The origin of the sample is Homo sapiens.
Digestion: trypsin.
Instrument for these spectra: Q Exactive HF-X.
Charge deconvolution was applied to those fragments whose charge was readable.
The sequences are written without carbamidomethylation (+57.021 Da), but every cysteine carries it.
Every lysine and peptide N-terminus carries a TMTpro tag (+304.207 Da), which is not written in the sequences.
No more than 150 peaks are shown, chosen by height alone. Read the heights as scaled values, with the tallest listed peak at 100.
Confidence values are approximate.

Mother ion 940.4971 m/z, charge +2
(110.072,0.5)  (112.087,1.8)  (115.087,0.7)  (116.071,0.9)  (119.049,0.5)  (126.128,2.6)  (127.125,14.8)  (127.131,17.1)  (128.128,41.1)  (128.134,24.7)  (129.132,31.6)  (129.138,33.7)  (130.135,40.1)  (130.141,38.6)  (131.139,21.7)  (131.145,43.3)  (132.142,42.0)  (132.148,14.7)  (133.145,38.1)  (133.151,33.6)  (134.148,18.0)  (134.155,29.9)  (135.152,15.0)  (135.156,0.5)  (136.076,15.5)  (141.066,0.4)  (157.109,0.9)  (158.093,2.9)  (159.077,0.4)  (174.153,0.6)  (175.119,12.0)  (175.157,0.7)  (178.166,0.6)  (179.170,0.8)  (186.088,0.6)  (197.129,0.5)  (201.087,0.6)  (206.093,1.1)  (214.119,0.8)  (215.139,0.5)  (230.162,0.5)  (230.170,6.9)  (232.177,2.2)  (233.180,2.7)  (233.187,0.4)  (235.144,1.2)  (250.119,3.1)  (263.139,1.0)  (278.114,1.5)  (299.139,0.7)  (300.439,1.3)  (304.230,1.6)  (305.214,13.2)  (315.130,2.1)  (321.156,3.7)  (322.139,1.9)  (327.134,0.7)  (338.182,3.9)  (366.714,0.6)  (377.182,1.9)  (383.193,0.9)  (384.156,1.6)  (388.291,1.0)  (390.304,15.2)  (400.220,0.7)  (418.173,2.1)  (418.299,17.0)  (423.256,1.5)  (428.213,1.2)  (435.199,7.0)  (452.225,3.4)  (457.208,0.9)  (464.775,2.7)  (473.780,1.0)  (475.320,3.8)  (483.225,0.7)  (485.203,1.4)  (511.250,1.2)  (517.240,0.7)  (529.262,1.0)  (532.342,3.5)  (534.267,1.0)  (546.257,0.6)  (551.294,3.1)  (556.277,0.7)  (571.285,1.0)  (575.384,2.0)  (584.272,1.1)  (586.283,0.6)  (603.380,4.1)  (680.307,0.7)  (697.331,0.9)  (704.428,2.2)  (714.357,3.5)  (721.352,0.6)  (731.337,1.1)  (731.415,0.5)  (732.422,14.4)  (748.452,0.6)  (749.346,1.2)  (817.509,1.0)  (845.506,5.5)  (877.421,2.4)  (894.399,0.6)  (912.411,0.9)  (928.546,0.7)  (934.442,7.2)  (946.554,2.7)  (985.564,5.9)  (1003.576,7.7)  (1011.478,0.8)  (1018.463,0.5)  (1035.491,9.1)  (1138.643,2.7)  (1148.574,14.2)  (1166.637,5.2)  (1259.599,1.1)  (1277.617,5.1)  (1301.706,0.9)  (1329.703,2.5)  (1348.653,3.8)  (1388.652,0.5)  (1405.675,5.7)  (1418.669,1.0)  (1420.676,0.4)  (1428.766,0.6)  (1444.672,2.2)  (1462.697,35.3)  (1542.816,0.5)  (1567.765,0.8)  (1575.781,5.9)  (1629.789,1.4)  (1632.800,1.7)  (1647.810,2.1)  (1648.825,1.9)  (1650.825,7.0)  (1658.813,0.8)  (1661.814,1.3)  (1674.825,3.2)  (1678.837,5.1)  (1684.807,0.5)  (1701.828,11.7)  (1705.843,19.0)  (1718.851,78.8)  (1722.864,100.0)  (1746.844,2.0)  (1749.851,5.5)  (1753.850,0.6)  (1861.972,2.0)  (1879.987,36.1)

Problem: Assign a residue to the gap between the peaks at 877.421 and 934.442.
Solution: The gap amounts to 57.021; the matching residue is glycine (G) at residue mass 57.021.

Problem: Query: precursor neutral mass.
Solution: 1878.980 Da, where the mass equals 2 times (m/z − 1.00728).

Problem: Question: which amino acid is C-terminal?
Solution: The residue is arginine (R).

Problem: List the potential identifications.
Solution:
1. IGGAEITGYYVNYR	99%

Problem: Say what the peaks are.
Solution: 112.087 -> R-NH3 immonium, 126.128 -> tag reporter, 127.125 -> tag reporter, 127.131 -> tag reporter, 128.128 -> tag reporter, 128.134 -> tag reporter, 129.132 -> tag reporter, 129.138 -> tag reporter, 130.135 -> tag reporter, 130.141 -> tag reporter, 131.139 -> tag reporter, 131.145 -> tag reporter, 132.142 -> tag reporter, 132.148 -> tag reporter, 133.145 -> tag reporter, 133.151 -> tag reporter, 134.148 -> tag reporter, 134.155 -> tag reporter, 135.152 -> tag reporter, 135.156 -> tag reporter, 136.076 -> Y immonium, 141.066 -> int. TG-H2O, 157.109 -> y1-H2O, 158.093 -> y1-NH3, 159.077 -> int. TG, 175.119 -> y1, 186.088 -> int. GGA, 197.129 -> int. IT-H2O, 201.087 -> int. AE, 214.119 -> int. VN, 215.139 -> int. IT, 235.144 -> int. YV-CO, 250.119 -> int. NY-CO, 263.139 -> int. YV, 278.114 -> int. NY, 299.139 -> int. YY-CO, 305.214 -> cleaved tag, 315.130 -> int. GGAE, 321.156 -> y2-NH3, 322.139 -> int. TGY, 327.134 -> int. YY, 338.182 -> y2, 377.182 -> int. YVN, 384.156 -> int. GYY, 390.304 -> a1, 418.299 -> b1, 435.199 -> y3-NH3, 452.225 -> y3, 475.320 -> b2, 483.225 -> int. GYYV, 485.203 -> int. TGYY, 532.342 -> b3, 534.267 -> y4-NH3, 551.294 -> y4, 575.384 -> a4, 603.380 -> b4, 697.331 -> y5-NH3, 704.428 -> a5, 714.357 -> y5, 732.422 -> b5, 817.509 -> a6, 845.506 -> b6, 877.421 -> y6, 928.546 -> b7-H2O, 934.442 -> y7, 946.554 -> b7, 985.564 -> b8-H2O, 1003.576 -> b8, 1018.463 -> y8-NH3, 1035.491 -> y8, 1138.643 -> a9, 1148.574 -> y9, 1166.637 -> b9, 1259.599 -> y10-H2O, 1277.617 -> y10, 1301.706 -> a10, 1329.703 -> b10, 1348.653 -> y11, 1388.652 -> y12-NH3, 1405.675 -> y12, 1428.766 -> b11, 1462.697 -> y13, 1542.816 -> b12, 1879.987 -> precursor